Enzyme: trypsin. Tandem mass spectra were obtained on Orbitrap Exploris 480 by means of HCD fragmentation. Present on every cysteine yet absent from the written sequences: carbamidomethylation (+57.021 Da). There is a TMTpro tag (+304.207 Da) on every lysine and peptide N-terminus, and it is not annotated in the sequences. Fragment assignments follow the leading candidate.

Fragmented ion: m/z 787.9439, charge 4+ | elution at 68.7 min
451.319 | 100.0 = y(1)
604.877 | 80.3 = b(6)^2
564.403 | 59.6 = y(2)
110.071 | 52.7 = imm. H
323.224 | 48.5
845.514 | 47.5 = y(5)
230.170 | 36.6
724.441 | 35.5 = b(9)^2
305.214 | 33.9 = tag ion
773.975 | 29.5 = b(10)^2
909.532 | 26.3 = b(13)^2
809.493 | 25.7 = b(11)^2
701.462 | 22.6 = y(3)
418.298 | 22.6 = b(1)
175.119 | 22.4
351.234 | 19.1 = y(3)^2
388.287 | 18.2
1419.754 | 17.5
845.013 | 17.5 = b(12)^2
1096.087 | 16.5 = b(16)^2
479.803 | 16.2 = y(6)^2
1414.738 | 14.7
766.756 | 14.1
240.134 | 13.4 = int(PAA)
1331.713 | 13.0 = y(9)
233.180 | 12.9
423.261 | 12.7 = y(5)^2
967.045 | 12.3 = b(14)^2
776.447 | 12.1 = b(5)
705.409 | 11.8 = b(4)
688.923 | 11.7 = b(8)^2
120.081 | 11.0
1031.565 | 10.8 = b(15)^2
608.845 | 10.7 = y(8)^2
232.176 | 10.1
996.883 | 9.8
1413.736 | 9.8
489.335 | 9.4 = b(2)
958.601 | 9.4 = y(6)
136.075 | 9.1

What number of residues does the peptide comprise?
The peptide is 22 residues long.

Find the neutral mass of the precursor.
The expression (m/z − 1.00728) × 4 evaluates to 3147.746 Da.

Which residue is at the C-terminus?
K, that is, lysine.

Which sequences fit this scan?
LASEAKPAAVAAEN[Deamidated]EEIGSHIK 99%